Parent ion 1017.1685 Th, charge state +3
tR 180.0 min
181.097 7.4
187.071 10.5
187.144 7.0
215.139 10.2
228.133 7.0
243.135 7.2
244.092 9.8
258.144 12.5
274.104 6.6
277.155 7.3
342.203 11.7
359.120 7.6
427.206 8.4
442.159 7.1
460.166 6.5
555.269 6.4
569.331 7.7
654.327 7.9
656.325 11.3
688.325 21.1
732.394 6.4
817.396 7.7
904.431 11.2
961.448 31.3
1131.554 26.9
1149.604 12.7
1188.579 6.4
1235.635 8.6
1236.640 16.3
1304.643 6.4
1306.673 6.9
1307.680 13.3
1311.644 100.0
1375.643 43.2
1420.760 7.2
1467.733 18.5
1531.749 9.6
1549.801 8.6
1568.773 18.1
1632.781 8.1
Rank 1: ADGDTLGGIVELYITGVPM[+15.9949]GLGSYVQHDR (confidence 99%)
Chemical formula: C133H209N35O45S
Matched intensity: 81%
Bonds covered: 15 of 28
From protein: Chorismate synthase (aroC, Q8KCI9)
Order not fixed by the main ion series: A1-D2, L6-Y13, G16-V17, P18-M19, G20-L21, H27-R29
Identified fragments:
- b2, 187.07
- internal TL-CO, 187.14
- internal TL, 215.14
- internal VQ, 228.13
- internal EL, 243.14
- b3, 244.09
- internal TGV, 258.14
- internal GDT, 274.10
- internal LY, 277.16
- internal IVE, 342.20
- b4, 359.12
- y3, 427.21
- b5-H2O, 442.16
- b5, 460.17
- y4, 555.27
- y5, 654.33
- y12-CH4SO 2+, 656.33
- y12 2+, 688.33
- y6, 817.40
- y7, 904.43
- y8, 961.45
- y10, 1131.55
- b13, 1304.64
- y12-CH4SO, 1311.64
- y12, 1375.64
- y14-CH4SO, 1467.73
- y14, 1531.75
- y15-CH4SO, 1568.77
- y15, 1632.78

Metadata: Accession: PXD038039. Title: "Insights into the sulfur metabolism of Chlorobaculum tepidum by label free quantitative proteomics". This one is from Chlorobaculum tepidum TLS. Recorded for this sample: material: whole cell lysate; time: 40 hours post incubation. Digest: trypsin. Precursors were fragmented using HCD.